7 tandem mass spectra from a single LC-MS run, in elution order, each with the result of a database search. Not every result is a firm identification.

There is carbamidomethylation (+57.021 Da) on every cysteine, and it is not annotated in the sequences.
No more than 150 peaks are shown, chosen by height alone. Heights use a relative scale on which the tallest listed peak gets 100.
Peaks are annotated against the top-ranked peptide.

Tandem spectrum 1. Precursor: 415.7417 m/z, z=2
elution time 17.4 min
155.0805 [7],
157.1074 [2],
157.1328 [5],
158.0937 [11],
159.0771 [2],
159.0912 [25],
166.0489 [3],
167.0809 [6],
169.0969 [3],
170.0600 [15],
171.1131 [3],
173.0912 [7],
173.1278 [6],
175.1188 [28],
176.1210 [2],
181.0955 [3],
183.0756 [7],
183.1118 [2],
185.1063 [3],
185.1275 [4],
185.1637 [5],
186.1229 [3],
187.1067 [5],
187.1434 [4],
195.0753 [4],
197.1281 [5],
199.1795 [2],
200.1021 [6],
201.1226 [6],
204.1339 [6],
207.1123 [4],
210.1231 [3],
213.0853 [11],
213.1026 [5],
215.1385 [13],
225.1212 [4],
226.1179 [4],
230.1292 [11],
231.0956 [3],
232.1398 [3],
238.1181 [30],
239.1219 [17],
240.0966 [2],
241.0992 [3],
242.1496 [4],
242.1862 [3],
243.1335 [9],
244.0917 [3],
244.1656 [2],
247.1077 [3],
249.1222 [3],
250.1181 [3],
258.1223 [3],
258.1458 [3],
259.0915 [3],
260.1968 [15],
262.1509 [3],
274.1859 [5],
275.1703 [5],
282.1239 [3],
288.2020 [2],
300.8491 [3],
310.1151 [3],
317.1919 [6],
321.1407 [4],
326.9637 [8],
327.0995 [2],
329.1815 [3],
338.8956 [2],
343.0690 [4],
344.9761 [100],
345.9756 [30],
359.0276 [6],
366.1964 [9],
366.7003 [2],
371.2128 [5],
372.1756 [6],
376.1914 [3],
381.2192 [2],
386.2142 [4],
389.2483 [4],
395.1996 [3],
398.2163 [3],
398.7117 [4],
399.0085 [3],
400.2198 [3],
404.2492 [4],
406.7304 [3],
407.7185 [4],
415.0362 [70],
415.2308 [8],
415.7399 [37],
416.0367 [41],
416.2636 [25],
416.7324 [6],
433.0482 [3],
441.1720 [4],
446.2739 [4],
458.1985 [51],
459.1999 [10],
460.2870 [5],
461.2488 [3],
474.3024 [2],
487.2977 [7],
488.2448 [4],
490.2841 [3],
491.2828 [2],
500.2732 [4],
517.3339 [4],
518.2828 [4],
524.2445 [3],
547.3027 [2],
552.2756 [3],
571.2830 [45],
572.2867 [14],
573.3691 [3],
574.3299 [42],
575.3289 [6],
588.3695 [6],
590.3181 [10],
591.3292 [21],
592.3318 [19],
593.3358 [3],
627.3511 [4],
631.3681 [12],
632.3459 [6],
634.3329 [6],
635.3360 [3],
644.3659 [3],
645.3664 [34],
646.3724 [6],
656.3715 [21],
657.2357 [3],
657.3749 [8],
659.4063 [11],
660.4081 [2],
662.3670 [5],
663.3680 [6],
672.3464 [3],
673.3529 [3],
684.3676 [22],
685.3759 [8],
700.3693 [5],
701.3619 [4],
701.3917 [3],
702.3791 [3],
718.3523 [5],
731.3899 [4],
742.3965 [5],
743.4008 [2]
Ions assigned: none
Top candidate: no confident match
Several fragments fit a peptide of similar m/z: WASAVAAR, 2+, precursor 416.23. Ions: y1 175.1188, b2 258.1223, y3 317.1919, y4 416.2636, y5 487.2977, y6 574.3299, y7 645.3664

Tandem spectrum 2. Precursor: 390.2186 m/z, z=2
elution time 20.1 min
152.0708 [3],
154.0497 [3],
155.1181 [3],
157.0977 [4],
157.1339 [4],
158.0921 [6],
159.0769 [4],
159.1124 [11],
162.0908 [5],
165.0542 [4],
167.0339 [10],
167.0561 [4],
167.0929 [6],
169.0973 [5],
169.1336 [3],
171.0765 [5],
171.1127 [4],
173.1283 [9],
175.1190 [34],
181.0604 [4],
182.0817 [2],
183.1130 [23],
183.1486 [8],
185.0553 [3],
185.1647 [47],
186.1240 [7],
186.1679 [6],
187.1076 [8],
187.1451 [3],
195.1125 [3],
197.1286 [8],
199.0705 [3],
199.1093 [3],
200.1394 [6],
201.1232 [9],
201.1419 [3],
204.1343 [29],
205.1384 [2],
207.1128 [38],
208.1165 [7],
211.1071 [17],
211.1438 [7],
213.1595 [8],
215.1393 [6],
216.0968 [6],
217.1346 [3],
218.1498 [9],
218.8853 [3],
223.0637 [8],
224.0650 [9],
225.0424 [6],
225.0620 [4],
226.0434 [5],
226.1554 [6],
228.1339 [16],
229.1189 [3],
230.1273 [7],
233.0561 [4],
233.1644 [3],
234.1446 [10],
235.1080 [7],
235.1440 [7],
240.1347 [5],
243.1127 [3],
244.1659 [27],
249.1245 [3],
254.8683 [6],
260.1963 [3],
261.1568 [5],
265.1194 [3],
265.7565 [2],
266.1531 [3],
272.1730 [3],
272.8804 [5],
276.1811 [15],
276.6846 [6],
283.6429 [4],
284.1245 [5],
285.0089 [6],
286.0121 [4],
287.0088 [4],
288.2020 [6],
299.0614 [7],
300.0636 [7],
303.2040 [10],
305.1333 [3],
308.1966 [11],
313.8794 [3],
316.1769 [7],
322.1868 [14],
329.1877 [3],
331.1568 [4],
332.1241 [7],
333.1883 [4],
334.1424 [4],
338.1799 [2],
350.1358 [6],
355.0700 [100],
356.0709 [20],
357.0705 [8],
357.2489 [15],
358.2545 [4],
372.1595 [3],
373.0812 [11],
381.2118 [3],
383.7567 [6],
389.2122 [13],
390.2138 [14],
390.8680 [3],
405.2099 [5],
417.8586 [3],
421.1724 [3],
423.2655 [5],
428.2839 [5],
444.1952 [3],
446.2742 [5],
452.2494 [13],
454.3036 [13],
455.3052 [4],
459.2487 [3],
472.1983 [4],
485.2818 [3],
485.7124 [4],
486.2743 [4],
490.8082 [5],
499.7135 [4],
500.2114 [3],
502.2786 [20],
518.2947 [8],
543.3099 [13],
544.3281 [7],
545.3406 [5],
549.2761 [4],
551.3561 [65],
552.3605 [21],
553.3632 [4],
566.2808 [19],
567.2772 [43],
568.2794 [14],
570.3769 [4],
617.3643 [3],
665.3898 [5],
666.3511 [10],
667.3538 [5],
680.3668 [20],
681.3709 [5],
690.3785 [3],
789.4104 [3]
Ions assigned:
218.1498: y2 +AK
452.2494: y4 +SF
567.2772: y5 +D
680.3668: y6 +L
213.1595: b2 +VL
200.1394: y2-H2O
201.1232: y2-NH3
185.1647: a2
381.2118: parent-H2O^2+
186.1679: a2 isotope
568.2794: y5 isotope
681.3709: y6 isotope
Top candidate: VLDSFAK
Certainty: 0.60
Likely interfering peptide: SFDAPIK, 2+, precursor 389.21. Ions: b2 235.1080, y2 260.1963, b3 350.1358, y3 357.2489, b4 421.1724, y4 428.2839, y5 543.3099, y6 690.3785

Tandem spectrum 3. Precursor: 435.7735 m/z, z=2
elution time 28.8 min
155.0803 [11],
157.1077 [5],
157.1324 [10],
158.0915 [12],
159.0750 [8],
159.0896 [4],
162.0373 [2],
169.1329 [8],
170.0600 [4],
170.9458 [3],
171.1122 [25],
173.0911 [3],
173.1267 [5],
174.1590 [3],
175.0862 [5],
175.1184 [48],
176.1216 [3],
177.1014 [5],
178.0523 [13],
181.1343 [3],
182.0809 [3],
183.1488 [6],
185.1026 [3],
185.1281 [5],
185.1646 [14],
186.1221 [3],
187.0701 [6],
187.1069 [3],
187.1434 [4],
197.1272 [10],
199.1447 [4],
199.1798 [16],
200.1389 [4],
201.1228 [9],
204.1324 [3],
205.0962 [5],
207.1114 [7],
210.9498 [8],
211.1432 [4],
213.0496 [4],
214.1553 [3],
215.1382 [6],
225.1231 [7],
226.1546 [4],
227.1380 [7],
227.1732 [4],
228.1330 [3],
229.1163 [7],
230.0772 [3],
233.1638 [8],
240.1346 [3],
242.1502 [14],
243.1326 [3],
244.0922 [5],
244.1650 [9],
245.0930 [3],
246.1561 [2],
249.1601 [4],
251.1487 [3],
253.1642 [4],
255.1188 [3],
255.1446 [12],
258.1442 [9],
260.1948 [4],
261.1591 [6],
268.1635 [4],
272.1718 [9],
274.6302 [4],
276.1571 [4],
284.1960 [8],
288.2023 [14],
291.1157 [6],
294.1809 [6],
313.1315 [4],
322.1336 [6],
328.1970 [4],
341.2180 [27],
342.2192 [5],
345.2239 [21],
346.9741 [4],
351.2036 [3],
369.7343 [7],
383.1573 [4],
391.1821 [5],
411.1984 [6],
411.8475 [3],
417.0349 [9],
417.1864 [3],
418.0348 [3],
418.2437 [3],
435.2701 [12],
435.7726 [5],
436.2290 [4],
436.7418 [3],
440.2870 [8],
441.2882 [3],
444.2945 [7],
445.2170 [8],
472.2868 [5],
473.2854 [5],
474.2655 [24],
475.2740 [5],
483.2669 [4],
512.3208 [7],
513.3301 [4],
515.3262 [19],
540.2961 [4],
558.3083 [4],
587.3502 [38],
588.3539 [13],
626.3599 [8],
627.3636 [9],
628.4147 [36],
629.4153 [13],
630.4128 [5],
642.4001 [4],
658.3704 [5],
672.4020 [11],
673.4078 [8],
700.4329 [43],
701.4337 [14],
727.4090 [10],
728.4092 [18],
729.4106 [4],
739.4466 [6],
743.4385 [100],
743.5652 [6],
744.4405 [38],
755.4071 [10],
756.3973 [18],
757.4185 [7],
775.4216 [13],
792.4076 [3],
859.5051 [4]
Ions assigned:
175.1184: y1 +R
288.2023: y2 +L
345.2239: y3 +G
474.2655: y4 +E
587.3502: y5 +L
294.1809: y5^2+
700.4329: y6 +I
171.1122: b2 +AV
284.1960: b3 +I
157.1077: y1-H2O
158.0915: y1-NH3
328.1970: y3-NH3
435.7726: parent^2+
176.1216: y1 isotope
588.3539: y5 isotope
701.4337: y6 isotope
Top candidate: AVILEGLR
Certainty: 0.90

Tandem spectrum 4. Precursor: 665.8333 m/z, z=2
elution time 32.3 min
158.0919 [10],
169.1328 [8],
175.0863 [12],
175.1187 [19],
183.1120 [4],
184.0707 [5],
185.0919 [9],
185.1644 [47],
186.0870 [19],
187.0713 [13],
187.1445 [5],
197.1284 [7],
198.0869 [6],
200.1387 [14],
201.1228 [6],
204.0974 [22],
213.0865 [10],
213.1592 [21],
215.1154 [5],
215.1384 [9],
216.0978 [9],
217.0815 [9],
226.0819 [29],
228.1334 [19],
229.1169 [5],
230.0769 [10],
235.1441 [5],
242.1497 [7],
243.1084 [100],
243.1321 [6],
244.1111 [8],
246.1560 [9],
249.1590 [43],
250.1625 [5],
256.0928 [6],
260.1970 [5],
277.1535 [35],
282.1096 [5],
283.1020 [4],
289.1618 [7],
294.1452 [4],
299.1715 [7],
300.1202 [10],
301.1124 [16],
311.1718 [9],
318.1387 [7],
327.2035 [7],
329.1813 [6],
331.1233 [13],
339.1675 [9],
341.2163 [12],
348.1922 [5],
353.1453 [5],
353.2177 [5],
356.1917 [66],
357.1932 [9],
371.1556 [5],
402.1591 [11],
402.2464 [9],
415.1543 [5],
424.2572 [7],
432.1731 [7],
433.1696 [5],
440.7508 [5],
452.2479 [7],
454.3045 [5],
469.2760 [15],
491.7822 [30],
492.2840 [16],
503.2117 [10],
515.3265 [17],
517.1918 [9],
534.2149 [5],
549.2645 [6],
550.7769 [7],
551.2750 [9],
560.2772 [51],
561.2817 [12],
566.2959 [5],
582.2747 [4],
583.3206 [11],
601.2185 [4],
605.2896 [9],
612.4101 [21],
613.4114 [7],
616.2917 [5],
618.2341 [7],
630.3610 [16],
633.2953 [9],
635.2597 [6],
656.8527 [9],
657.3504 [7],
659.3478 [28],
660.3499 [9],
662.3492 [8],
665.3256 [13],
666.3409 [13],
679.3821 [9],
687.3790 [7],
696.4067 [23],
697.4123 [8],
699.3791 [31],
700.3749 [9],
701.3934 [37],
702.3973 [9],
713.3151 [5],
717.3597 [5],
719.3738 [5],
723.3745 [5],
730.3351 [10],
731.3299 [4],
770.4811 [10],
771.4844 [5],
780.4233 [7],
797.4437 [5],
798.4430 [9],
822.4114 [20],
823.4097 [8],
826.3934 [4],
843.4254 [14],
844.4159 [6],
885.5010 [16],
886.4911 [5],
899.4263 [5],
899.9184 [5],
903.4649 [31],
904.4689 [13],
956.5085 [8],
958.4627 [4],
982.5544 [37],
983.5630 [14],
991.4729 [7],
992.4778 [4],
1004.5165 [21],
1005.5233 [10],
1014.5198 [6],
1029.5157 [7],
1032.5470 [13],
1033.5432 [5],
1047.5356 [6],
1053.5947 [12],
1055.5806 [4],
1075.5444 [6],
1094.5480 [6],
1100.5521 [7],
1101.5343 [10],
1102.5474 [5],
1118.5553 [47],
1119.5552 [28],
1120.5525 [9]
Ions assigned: none
Top candidate: no peptide assigned

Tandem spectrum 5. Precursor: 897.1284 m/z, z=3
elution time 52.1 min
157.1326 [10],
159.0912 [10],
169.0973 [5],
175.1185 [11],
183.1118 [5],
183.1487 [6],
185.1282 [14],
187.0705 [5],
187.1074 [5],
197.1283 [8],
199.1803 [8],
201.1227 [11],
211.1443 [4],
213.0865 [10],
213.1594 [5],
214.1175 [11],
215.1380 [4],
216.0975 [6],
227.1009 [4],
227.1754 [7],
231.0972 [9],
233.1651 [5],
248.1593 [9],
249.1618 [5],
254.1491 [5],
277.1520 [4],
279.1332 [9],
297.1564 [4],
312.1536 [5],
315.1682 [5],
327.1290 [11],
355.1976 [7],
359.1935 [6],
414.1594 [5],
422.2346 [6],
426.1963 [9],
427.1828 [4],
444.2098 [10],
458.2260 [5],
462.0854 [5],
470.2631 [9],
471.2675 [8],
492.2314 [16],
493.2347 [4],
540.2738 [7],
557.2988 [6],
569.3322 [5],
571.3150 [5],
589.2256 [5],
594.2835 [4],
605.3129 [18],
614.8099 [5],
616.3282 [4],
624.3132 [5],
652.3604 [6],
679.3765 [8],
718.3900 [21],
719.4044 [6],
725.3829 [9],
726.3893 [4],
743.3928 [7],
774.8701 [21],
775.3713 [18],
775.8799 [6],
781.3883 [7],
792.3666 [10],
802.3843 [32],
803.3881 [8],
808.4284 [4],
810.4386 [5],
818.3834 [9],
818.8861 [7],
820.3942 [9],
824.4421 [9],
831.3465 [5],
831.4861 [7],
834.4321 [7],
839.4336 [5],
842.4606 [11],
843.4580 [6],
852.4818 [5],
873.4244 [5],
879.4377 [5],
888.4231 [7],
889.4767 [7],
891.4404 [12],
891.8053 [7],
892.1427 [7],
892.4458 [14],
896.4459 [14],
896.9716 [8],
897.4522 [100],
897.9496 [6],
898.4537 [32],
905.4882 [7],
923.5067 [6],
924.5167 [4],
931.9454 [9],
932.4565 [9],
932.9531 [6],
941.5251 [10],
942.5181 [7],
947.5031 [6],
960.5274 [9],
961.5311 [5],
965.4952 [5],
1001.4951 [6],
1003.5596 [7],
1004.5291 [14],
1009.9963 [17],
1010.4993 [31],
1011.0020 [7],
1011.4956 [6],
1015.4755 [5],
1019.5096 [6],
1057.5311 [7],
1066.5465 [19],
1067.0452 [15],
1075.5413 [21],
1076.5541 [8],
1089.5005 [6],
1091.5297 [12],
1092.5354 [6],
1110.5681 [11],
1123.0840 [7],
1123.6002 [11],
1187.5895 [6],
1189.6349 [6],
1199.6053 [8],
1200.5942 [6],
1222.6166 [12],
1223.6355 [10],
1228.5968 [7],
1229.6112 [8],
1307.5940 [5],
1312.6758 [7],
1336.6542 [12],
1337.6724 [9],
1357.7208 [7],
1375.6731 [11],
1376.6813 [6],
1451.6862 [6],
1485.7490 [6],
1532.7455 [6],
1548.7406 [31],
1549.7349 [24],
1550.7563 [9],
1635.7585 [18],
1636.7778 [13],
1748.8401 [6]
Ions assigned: none
Top candidate: no confident match

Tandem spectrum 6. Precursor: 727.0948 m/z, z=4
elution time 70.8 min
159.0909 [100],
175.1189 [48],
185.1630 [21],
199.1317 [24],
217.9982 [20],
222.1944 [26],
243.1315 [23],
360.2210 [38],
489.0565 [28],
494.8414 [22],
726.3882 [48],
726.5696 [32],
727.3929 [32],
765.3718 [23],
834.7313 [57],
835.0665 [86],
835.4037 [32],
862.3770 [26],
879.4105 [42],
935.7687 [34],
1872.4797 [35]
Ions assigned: none
Top candidate: no peptide assigned

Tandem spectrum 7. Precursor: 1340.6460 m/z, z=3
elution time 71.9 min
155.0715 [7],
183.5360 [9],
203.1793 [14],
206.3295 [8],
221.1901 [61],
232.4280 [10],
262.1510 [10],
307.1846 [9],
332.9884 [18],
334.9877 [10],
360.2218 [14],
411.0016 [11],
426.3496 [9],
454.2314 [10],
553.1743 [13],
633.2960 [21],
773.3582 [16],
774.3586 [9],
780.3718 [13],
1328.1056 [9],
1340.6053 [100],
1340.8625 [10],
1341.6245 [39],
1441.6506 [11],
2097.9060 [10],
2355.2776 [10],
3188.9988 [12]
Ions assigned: none
Top candidate: none found

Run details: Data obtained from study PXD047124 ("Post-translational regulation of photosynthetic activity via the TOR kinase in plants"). The biological material was derived from Nicotiana benthamiana. The study asks how TOR kinase regulates the chloroplast ppGpp synthase RSH3. Proteomic runs in Nicotiana benthamiana leaves test proximity labelling of proteins by TurboID-LST8 against a TurboID-YFP control (with or without co-expressed RSH3-GFP, 30 min or 2 h biotin). They also map phosphosites on immunoprecipitated RSH3 N-terminal region-GFP after TOR inhibition with AZD-8055 or a mock control. The proteins underwent trypsin digestion. The peptide ions were fragmented by HCD; the mass spectrometer was Q Exactive.